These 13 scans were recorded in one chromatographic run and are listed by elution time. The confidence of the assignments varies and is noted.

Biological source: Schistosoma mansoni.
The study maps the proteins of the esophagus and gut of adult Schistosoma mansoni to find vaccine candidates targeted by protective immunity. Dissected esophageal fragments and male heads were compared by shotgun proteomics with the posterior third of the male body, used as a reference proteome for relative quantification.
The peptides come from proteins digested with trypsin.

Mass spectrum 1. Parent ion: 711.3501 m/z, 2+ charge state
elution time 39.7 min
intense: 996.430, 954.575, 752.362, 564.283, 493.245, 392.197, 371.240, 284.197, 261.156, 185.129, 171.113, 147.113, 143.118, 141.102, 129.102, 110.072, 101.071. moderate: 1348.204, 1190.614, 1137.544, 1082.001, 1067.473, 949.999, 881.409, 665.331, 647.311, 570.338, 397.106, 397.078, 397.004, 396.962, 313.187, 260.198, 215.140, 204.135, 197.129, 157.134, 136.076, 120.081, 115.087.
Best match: GILAADESTATM[+57.0215]GK
ID confidence: 55%
Next best: GILAADESTATMGK[+57.0215], probability 10%
Too few site-determining ions to place the modification firmly.
Explained peaks for the first candidate: 143.118 -> a2; 284.197 -> b3; 171.113 -> b2; 493.245 -> y4; 129.102 -> y1-H2O; 996.430 -> y9; 752.362 -> y7; 392.197 -> y3; 564.283 -> y5; 185.129 -> int. LA; 147.113 -> y1; 1067.473 -> y10; 157.134 -> int. LA-CO; 881.409 -> y8; 665.331 -> y6; 204.135 -> y2

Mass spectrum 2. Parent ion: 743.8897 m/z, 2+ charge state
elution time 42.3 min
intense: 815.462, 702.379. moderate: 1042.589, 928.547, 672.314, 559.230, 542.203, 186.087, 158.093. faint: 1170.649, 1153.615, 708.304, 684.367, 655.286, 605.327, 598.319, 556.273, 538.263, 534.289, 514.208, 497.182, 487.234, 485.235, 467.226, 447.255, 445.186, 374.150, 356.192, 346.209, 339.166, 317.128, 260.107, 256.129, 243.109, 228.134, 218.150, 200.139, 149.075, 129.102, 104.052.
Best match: [+57.0215]-GAMQNIIPASTGAAK
ID confidence: 70%
Explained peaks: 702.379 -> y8; 815.462 -> y9; 186.087 -> b2; 158.093 -> a2; 672.314 -> b6; 1042.589 -> y11; 928.547 -> y10; 559.230 -> b5; 542.203 -> b5-NH3; 534.289 -> y6; 374.150 -> int. MQN; 260.107 -> int. MQ; 317.128 -> b3; 346.209 -> y4; 104.052 -> imm M; 485.235 -> int. PASTGA; 447.255 -> y5; 243.109 -> int. QN; 1153.615 -> y12-NH3; 684.367 -> y8-H2O; 445.186 -> b4; 655.286 -> b6-NH3; 356.192 -> int. QNI; 487.234 -> int. MQNI; 129.102 -> y1-H2O; 1170.649 -> y12; 605.327 -> y7; 228.134 -> int. NI; 256.129 -> int. PAS; 218.150 -> y2; 200.139 -> y2-H2O

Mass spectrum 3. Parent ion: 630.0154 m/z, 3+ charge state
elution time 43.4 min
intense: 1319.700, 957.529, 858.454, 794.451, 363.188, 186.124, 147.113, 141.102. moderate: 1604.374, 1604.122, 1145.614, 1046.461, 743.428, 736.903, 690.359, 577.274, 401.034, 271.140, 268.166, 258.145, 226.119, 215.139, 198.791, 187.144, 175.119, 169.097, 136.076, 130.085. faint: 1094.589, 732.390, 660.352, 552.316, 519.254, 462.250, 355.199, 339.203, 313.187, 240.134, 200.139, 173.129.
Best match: [+57.0215]-KGVNLPGAHVDLPAVSEK
ID confidence: 70%
Explained peaks: 858.454 -> y8; 141.102 -> int. PA-CO; 957.529 -> y9; 794.451 -> b8; 147.113 -> y1; 363.188 -> y3; 186.124 -> b1; 1319.700 -> y13; 271.140 -> int. GVN; 130.085 -> y1-NH3; 577.274 -> int. PGAHVD; 226.119 -> b2-NH3; 268.166 -> int. LPG; 258.145 -> y2-H2O; 743.428 -> y7; 169.097 -> int. PA; 1145.614 -> b11; 462.250 -> y4; 1094.589 -> y10; 552.316 -> b5-NH3; 660.352 -> y13²⁺; 355.199 -> int. PAVS; 339.203 -> int. LPGA

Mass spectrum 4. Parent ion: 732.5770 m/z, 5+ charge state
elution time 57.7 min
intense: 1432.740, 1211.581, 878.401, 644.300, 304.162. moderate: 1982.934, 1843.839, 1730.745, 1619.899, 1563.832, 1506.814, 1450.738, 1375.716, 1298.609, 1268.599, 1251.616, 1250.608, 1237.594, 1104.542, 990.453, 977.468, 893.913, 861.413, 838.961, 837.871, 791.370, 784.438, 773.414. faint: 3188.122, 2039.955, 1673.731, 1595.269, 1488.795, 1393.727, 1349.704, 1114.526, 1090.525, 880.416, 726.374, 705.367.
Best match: KVSC[+57.0215]PVIGGH[+57.0215]SGITILPVISQC[+57.0215]SPHVSFPQDER
ID confidence: 35%
Explained peaks: 878.401 -> y7; 304.162 -> y2; 644.300 -> y5; 1211.581 -> y10; 1432.740 -> b14-H2O; 1982.934 -> y17; 977.468 -> y8; 1563.832 -> b15; 773.414 -> b15-H2O²⁺; 838.961 -> b16²⁺; 1298.609 -> y11; 791.370 -> y6; 893.913 -> y15²⁺; 1450.738 -> b14; 784.438 -> b7; 1349.704 -> b13; 1673.731 -> y14; 1114.526 -> y9

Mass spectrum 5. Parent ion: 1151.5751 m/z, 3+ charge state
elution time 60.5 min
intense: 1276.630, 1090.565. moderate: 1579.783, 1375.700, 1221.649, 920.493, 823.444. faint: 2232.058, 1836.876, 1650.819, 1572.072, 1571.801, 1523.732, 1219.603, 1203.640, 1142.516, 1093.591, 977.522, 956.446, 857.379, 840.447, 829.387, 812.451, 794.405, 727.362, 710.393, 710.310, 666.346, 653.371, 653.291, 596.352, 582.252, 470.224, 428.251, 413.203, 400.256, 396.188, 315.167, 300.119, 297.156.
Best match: GLSGLP[+15.9949]GEIGPVGAP[+15.9949]GPQGEAGFVGEP[+15.9949]GPP[+15.9949]GGPGPIGR
ID confidence: 70%
Explained peaks: 1090.565 -> y12; 1276.630 -> y14; 920.493 -> y10; 1375.700 -> y15; 1579.783 -> y17; 823.444 -> y9; 1221.649 -> b14; 2232.058 -> y24; 1650.819 -> y18; 596.352 -> y6; 582.252 -> int. P[+15.9949]GPQGE; 400.256 -> a5; 1836.876 -> y20; 977.522 -> y11; 1219.603 -> y13; 1093.591 -> b12; 413.203 -> int. LP[+15.9949]GE; 840.447 -> b9; 653.371 -> y7; 300.119 -> int. P[+15.9949]GE; 1203.640 -> b14-H2O; 727.362 -> b8; 428.251 -> b5; 396.188 -> int. P[+15.9949]GPQ; 315.167 -> b4; 470.224 -> int. P[+15.9949]GEIG; 297.156 -> b4-H2O; 812.451 -> a9; 710.393 -> y8

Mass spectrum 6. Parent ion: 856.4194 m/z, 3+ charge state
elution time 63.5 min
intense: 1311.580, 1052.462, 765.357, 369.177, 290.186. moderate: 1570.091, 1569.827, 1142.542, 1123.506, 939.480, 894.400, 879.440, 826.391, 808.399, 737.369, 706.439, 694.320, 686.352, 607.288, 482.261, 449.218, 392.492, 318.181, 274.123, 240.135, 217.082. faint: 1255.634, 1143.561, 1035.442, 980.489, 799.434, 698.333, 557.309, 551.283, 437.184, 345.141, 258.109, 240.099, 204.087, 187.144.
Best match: [+57.0215]-IFPAAELSEQISTAGTEASGTGNMK
ID confidence: 60%
Explained peaks: 290.186 -> a2; 1052.462 -> y11; 765.357 -> y8; 369.177 -> int. PAAE; 1311.580 -> y14; 607.288 -> y6; 694.320 -> y7; 482.261 -> int. PAAEL; 318.181 -> b2; 686.352 -> b6; 1123.506 -> y12; 449.218 -> y4; 217.082 -> int. SE; 240.135 -> int. PAA; 894.400 -> y9; 258.109 -> int. EQ; 1143.561 -> b10; 799.434 -> b7; 1035.442 -> y11-NH3; 345.141 -> int. SEQ; 557.309 -> b5; 240.099 -> int. EQ-H2O

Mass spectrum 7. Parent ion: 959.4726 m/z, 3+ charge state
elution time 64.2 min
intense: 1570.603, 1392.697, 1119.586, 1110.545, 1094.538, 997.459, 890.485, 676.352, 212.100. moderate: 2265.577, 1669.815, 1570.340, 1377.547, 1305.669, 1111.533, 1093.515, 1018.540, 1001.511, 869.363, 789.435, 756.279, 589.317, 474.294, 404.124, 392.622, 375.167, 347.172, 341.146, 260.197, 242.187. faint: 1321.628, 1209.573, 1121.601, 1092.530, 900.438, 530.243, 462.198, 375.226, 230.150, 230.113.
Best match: LKPNEGN[+0.9840]GADLPNYSWTQTLSDVDIK
ID confidence: 80%
Next best: LKPN[+0.9840]EGNGADLPNYSWTQTLSDVDIK, probability 15%
Too few site-determining ions to place the modification firmly.
Explained peaks for the first candidate: 1119.586 -> y10; 890.485 -> y8; 1110.545 -> b11; 997.459 -> b10; 676.352 -> y6; 1392.697 -> y12; 260.197 -> y2; 789.435 -> y7; 1305.669 -> y11; 375.167 -> int. PNY; 1001.511 -> y9-NH3; 1018.540 -> y9; 242.187 -> b2; 1093.515 -> b11-NH3; 474.294 -> y4; 341.146 -> int. PNE; 1669.815 -> y14; 589.317 -> y5; 462.198 -> int. PNYS; 230.113 -> int. TQ; 1092.530 -> b11-H2O; 375.226 -> y3; 1321.628 -> b13

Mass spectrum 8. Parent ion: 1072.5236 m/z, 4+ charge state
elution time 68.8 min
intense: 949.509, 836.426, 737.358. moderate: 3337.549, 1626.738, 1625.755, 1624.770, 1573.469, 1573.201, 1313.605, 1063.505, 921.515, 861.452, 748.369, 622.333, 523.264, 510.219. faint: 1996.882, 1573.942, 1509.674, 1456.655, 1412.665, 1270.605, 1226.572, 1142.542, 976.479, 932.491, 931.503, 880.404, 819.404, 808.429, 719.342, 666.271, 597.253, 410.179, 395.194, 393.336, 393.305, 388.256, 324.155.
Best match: HSNALVDVLPPEADSSITMLQADEKPDVSYSDIGGMDIQK at M+1
ID confidence: 90%
Explained peaks: 949.509 -> b9; 737.358 -> b7; 836.426 -> b8; 748.369 -> y7; 3337.549 -> y31; 523.264 -> b5; 1063.505 -> y10; 861.452 -> y8; 1313.605 -> y12; 510.219 -> int. PPEAD; 622.333 -> b6; 921.515 -> a9; 1142.542 -> b32³⁺; 808.429 -> a8; 819.404 -> b8-NH3; 1412.665 -> y13; 1226.572 -> y11; 410.179 -> b4; 388.256 -> y3; 931.503 -> b9-H2O; 597.253 -> int. PPEADS; 976.479 -> y9; 395.194 -> int. PPEA; 324.155 -> int. PPE; 932.491 -> b9-NH3; 719.342 -> b7-H2O

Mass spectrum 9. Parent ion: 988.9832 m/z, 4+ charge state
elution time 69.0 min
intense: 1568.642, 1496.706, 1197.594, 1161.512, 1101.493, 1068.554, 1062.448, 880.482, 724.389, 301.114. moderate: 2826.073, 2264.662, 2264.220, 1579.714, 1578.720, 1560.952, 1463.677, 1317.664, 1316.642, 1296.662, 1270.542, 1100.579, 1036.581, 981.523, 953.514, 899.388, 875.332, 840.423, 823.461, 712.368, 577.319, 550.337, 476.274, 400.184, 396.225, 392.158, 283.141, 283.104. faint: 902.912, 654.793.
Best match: LISVHC[+47.9847]ERDPANIPWDKDGAEYVVESTGVFTTIDK
ID confidence: 35%
Explained peaks: 880.482 -> y8; 1496.706 -> b13; 1068.554 -> y10; 1101.493 -> b9; 724.389 -> y6; 1197.594 -> y11; 476.274 -> y4; 577.319 -> y5; 1296.662 -> y12; 981.523 -> y9; 283.141 -> int. PAN; 400.184 -> b10³⁺; 550.337 -> b5; 823.461 -> y7; 396.225 -> int. PANI

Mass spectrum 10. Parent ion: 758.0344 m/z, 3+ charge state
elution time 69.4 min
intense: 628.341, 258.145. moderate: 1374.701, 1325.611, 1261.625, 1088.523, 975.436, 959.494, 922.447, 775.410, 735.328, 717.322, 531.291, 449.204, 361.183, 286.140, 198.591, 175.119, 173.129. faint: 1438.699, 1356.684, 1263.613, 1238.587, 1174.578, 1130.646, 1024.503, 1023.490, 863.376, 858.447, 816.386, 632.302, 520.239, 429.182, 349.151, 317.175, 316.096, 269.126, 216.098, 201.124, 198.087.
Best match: [+57.0215]-DLYANTVLSGGTTM[+15.9949]FPGIADR
ID confidence: 70%
Explained peaks: 258.145 -> a2; 628.341 -> y6; 286.140 -> b2; 775.410 -> y7; 175.119 -> y1; 1261.625 -> y13-CH4SO; 717.322 -> b6-H2O; 922.447 -> y8; 1325.611 -> y13; 1374.701 -> y14-CH4SO; 735.328 -> b6; 449.204 -> b3; 959.494 -> y9-CH4SO; 361.183 -> y3; 531.291 -> y5; 173.129 -> int. TV-CO; 1174.578 -> y12-CH4SO; 816.386 -> b7-H2O; 201.124 -> int. TV; 858.447 -> y8-CH4SO; 520.239 -> b4; 198.087 -> int. NT-H2O; 216.098 -> int. NT; 1238.587 -> y12; 349.151 -> int. YAN; 1438.699 -> y14; 1023.490 -> y9

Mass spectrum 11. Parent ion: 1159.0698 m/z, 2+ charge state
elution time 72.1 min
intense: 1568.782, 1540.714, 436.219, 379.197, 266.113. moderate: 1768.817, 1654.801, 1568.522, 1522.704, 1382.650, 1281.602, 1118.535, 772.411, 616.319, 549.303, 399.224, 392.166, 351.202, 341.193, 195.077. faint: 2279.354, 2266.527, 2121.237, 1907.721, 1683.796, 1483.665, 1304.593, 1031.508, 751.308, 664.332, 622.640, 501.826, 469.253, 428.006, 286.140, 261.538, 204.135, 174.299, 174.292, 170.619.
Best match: PN[-17.0265]AIGIDLGTTYSC[+57.0215]VGVFQHGK
ID confidence: 75%
Explained peaks: 436.219 -> b5; 379.197 -> b4; 1540.714 -> y14; 266.113 -> b3; 616.319 -> y5; 1768.817 -> y16; 195.077 -> b2; 772.411 -> y7; 1118.535 -> y10; 351.202 -> a4; 549.303 -> b6; 1382.650 -> y12; 399.224 -> int. IGID; 1281.602 -> y11; 341.193 -> y3; 1522.704 -> y14-H2O; 1031.508 -> y9; 1683.796 -> b17-H2O; 664.332 -> b7; 286.140 -> int. GID; 469.253 -> y4; 204.135 -> y2

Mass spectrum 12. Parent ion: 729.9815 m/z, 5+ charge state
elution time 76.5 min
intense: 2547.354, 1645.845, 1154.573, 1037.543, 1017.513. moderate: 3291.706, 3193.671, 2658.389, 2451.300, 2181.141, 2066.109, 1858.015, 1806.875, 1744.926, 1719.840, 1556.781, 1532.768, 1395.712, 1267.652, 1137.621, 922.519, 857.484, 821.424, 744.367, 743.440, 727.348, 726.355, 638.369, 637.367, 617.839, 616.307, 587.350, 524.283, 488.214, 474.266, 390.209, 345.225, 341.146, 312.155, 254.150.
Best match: C[+39.9949]IVPNEFKQPGVIDAHLVLHQLHC[+57.0215]NGVLEGIR
ID confidence: 65%
Explained peaks: 2547.354 -> y23; 1645.845 -> y14; 1154.573 -> y10; 1017.513 -> y9; 1744.926 -> y15; 587.350 -> y5; 2066.109 -> y18; 1858.015 -> y16; 2658.389 -> y24-NH3; 341.146 -> int. PNE; 744.367 -> int. PNEFKQ; 1532.768 -> y13; 1267.652 -> y11; 857.484 -> y8; 616.307 -> int. PNEFK; 2181.141 -> y19; 345.225 -> y3; 488.214 -> int. PNEF; 743.440 -> y7; 474.266 -> y4; 3193.671 -> y28; 1395.712 -> y12; 254.150 -> int. PGV

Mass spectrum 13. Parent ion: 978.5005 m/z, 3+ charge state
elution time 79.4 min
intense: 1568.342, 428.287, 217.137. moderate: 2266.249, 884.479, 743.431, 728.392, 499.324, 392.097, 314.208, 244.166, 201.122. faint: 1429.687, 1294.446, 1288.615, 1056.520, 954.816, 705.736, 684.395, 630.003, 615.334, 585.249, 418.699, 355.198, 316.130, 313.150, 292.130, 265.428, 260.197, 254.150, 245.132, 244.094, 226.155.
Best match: SLIVQFLQQDGEISAM[+15.9949]TGDGVNDAPALK
ID confidence: 90%
Explained peaks: 428.287 -> y4; 201.122 -> b2; 314.208 -> b3; 728.392 -> y7; 884.479 -> y9; 499.324 -> y5; 260.197 -> y2; 1056.520 -> y11